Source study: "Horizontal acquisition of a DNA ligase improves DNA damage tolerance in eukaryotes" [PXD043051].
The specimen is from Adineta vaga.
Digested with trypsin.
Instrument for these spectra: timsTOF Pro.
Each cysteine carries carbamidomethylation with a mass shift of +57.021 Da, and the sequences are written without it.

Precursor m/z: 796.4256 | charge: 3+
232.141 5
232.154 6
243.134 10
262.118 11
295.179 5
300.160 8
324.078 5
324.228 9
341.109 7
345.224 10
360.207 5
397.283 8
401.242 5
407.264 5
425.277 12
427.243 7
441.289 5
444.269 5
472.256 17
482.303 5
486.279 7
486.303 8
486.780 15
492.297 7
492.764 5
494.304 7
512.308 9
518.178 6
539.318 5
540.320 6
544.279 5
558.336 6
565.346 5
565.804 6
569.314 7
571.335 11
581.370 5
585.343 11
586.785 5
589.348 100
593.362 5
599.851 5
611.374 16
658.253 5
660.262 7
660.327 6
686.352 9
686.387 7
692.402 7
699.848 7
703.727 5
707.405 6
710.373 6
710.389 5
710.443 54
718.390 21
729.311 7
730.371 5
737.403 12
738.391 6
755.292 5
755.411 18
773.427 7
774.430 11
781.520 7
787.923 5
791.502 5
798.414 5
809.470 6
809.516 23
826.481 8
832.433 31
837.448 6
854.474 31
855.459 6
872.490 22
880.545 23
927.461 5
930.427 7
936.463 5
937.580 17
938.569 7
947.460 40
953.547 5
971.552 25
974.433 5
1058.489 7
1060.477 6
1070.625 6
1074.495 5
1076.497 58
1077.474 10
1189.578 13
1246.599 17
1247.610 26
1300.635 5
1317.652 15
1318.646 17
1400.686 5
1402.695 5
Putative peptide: FNPLLTSVVVAGLEN[Deamidated]NEPFLGR (near certain, 98%)
Modifications: deamidation on N15
Monoisotopic mass: 2386.2533 Da
Precursor mass error: +0.7 ppm
Matched intensity: 53%
Bonds covered: 18 of 21
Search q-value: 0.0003
Neutral mass: 2386.255 Da
Marked peaks:
589.348	y5
1076.497	y9
947.460	y8
854.474	b8-H2O
832.433	y7
971.552	b9
872.490	b8
718.390	y6
755.411	b7-H2O
472.256	b4
1318.646	y12 iso1
1246.599	y11
611.374	internal PLLTSV
1317.652	y12
1189.578	y10
425.277	internal PLLT
585.343	b5
262.118	b2
243.134	internal LE
345.224	y3
324.228	internal PLL
512.308	internal PLLTS
1058.489	y9-H2O
699.848	y13-H2O++
930.427	y8-NH3
492.297	y4
686.387	b6
773.427	b7
855.459	b8-NH3
1070.625	b10
232.141	y2
953.547	b9-H2O
1300.635	y12-NH3
401.242	internal LTSV
295.179	y5++
586.785	y10-NH3++